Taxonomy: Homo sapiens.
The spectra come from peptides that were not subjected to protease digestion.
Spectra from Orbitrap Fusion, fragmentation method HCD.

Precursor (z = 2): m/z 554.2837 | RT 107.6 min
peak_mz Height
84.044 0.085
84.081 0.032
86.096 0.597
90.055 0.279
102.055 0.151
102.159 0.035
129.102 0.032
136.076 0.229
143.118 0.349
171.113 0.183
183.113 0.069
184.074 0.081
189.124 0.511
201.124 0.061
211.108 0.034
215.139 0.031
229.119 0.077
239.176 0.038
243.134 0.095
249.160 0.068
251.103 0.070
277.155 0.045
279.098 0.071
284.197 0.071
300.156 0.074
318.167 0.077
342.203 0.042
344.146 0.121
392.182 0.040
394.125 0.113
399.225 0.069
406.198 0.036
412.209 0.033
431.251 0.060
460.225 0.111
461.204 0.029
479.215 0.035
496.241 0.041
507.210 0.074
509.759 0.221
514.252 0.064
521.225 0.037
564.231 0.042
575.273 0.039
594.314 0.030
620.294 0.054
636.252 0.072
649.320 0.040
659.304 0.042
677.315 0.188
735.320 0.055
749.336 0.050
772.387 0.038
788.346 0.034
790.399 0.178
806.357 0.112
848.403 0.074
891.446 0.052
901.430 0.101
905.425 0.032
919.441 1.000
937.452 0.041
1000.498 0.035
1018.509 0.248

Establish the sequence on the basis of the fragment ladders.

The precursor at m/z 554.2837 with charge 2+ has a neutral mass of 1106.553 Da.

Series: y; read from: C-terminus; start: water plus a proton (19.018):
y1 90.055: +71.037 = A
y2 189.124: +99.069 = V
y3 318.167: +129.043 = E
y4 431.251: +113.084 = L/I
y5 594.314: +163.063 = Y
y? 937.452: +343.138 = a stretch of undetermined residues
Step from the last y ion to MH+: 170.11 = maybe A + V, or G + L/I; order not shown

b ladder from the N-terminus, baseline proton = 1.007:
b2 171.113: +170.106 = maybe A + V, or G + L/I; order not shown
b3 284.197: +113.084 = L/I
b4 399.225: +115.028 = D
b5 514.252: +115.027 = D
b6 677.315: +163.063 = Y
b7 790.399: +113.084 = L/I
b8 919.441: +129.042 = E
b9 1018.509: +99.068 = V
From the last b ion up to MH+ less water: 71.04 = A

The steps fix [170.106]LDDYLEVA, where a mass stands for residues that they leave open. Read L as L or I.

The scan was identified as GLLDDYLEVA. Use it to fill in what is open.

170.106: GL, 170.106 by calculation
Whole peptide: calculated 1106.550 Da, measured 1106.553.

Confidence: 0.99
Identified fragments:
  90.055 y1
  189.124 y2
  318.167 y3
  431.251 y4
  594.314 y5
  937.452 y8
  171.113 b2
  284.197 b3
  399.225 b4
  514.252 b5
  677.315 b6
  790.399 b7
  919.441 b8
  1018.509 b9
  300.156 y3-18
  806.357 y7-18
  496.241 b5-18
  659.304 b6-18
  772.387 b7-18
  901.430 b8-18
  1000.498 b9-18
  143.118 a2
  649.320 a6
  891.446 a8
  201.124 int. LD-28
  215.139 int. LE-28
  229.119 int. LD
  243.134 int. LE
  249.160 int. YL-28
  251.103 int. DY-28
  277.155 int. YL
  279.098 int. DY
  342.203 int. LLD
  344.146 int. LDD
  392.182 int. DYL
  394.125 int. DDY
  406.198 int. YLE
  507.210 int. LDDY
  521.225 int. DYLE
  84.044 imm. E-18
  86.096 imm. L/I
  102.055 imm. E
  136.076 imm. Y